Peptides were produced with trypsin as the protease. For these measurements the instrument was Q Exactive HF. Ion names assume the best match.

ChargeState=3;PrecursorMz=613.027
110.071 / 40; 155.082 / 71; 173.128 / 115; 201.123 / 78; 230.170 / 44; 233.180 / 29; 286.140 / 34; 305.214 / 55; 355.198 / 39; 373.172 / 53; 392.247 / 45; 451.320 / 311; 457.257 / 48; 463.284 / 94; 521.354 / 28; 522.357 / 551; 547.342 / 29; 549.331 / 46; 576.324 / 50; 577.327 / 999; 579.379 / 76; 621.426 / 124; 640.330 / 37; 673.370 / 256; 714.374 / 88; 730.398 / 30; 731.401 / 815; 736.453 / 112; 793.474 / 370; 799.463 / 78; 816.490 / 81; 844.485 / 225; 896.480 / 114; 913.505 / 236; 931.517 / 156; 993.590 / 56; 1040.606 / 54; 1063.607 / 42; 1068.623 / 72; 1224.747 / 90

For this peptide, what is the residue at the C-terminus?
K (lysine).

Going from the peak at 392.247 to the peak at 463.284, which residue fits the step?
They sit 71.037 apart, and that matches alanine (A) (residue mass 71.037).

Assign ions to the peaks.
y1+ (451.320), y2+ (522.357), y3+ (621.426), y4+ (736.453), y5+ (793.474), y7+ (993.590), b1+ (392.247), b2+ (463.284), b3+ (577.327), b5+ (731.401), b6+ (844.485), b7+ (931.517), b5-NH3+ (714.374), b7-H2O+ (913.505), a3+ (549.331), a6+ (816.490), internal-PG (155.082), internal-IS-CO (173.128), internal-IS (201.123), internal-IGD (286.140), internal-PGIS (355.198), internal-SIGD (373.172), cleaved tag (305.214)

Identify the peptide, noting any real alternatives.
[TMTpro]-SANPGISIGDVAK[TMTpro] (99%)

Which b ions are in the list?
b1, b2, b3, b5, b6 and b7.

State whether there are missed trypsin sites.
Zero missed sites.

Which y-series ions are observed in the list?
y1, y2, y3, y4, y5 and y7.